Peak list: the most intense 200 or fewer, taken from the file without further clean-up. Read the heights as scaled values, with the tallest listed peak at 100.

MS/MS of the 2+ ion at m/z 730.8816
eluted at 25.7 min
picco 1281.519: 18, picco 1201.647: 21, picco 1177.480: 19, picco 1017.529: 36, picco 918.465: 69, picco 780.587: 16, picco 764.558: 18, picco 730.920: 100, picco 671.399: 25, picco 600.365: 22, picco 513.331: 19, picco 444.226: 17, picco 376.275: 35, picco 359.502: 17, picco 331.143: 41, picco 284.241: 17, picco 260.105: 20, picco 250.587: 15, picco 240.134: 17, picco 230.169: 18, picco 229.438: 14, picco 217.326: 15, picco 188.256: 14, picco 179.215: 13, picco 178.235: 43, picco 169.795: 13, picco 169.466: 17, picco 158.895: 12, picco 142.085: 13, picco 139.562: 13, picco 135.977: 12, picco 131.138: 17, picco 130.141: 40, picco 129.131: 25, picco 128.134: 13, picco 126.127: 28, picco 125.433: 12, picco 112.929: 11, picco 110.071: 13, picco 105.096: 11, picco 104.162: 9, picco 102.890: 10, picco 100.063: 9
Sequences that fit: {"VC[+57.0215]ALVSC[+57.0215]ASHK[+229.1629]": 0.99}
Modifications: carbamidomethylation on C2, carbamidomethylation on C7 and a TMT 6/10/11-plex tag on K11
Elemental formula: C58[13C]4H106N17[15N]O18S2
Theoretical neutral mass: 1459.7478 Da
Bond coverage: 8 of 10
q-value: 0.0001
Protein match: NADP-dependent oxidoreductase domain-containing protein (AKR1B1, A0ABI7WVV4)
Explained peaks: imm. H (110.071), tag reporter (126.127), tag reporter (128.134), tag reporter (129.131), tag reporter (130.141), tag reporter (131.138), cleaved tag (230.169), b2 (260.105), b3 (331.143), y1 (376.275), b4 (444.226), y2 (513.331), y3 (600.365), y4 (671.399), y6 (918.465), y7 (1017.529), y9 (1201.647)

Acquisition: Species: Felis catus. Conditions of this sample: material: kidney cortex. The enzyme used for digestion was trypsin. The instrument in this experiment was Orbitrap Fusion Lumos.